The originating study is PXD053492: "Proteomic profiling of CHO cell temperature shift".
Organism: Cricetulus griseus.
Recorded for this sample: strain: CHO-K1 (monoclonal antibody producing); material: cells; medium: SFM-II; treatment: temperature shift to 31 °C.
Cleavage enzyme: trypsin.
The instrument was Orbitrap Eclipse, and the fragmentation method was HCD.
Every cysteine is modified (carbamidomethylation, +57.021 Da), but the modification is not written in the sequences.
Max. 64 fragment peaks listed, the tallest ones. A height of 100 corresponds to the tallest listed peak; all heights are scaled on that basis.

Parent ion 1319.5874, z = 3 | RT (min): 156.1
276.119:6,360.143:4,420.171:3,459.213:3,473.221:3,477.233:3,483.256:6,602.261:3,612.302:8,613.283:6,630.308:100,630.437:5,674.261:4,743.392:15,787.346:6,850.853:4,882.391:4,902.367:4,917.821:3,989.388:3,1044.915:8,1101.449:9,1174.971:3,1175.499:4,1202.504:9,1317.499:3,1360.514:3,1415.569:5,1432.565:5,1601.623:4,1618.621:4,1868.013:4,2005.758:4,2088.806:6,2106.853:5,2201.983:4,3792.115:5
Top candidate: GGVDTDELDSNVDDWEEETIEFFVTEEIIPLGSQE
Reliability: fairly high
Mods: none
Intensity explained: 72%
Cleavages seen: 12 of 34
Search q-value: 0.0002
Precursor neutral mass: 3955.740 Da
Order not shown by the fragments: G1-E7, N11-V12, T19-I28, P30-L31, G32-S33, Q34-E35
Fragment matches: 276.119 y2 | 420.171 y4 | 473.221 internal EETI | 477.233 internal FVTE | 483.256 internal PLGSQ | 612.302 y6-H2O | 613.283 y6-NH3 | 630.308 y6 | 674.261 b7 | 743.392 y7 | 787.346 b8 | 902.367 b9 | 989.388 b10 | 1202.504 b12 | 1432.565 b14 | 1601.623 b15-NH3 | 1618.621 b15 | 2005.758 b18 | 2088.806 b19-H2O